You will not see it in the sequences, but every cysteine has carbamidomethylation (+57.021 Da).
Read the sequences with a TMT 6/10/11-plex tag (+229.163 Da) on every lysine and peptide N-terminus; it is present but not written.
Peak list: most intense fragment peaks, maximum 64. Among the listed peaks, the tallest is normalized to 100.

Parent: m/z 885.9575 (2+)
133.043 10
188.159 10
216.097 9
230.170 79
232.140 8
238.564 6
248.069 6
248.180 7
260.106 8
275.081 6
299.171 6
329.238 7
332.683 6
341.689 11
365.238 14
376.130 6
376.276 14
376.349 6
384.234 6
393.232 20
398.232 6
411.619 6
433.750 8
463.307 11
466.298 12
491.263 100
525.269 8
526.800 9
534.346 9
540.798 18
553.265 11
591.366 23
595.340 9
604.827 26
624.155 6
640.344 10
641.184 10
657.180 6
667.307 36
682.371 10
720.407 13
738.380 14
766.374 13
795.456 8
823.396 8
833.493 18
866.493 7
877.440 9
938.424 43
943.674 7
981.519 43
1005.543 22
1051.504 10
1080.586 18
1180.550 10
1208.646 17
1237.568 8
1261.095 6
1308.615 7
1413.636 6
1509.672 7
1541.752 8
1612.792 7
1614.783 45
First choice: YCNVGDIEGASK, probability 0.99
PTMs: only the fixed ones | Calculated mass: 1769.9024 Da | Error: -1.1 ppm | Explained intensity: 45% | Protein match: Leucine-rich PPR motif-containing protein, mitochondrial (Lrpprc, Q6PB66) | Observed mass: 1769.900 Da | Residues the ladder does not order: none
What each peak is: 133.043: imm C(cam), 216.097: internal-GAS, 230.170: intact tag, 365.238: a1, 376.276: y1, 393.232: b1, 463.307: y2, 525.269: a2, 534.346: y3, 553.265: b2, 591.366: y4, 667.307: b3, 720.407: y5, 738.380: a4, 766.374: b4, 823.396: b5, 833.493: y6, 877.440: precursor-17^2+, 938.424: b6, 1005.543: y8, 1051.504: b7, 1180.550: b8, 1237.568: b9, 1308.615: b10

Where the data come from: The biological source of the sample is Mus musculus. Sample details: strain: C57BL/6J; genotype: wild type. Proteins were proteolysed with trypsin. Instrument used: Orbitrap Fusion Lumos.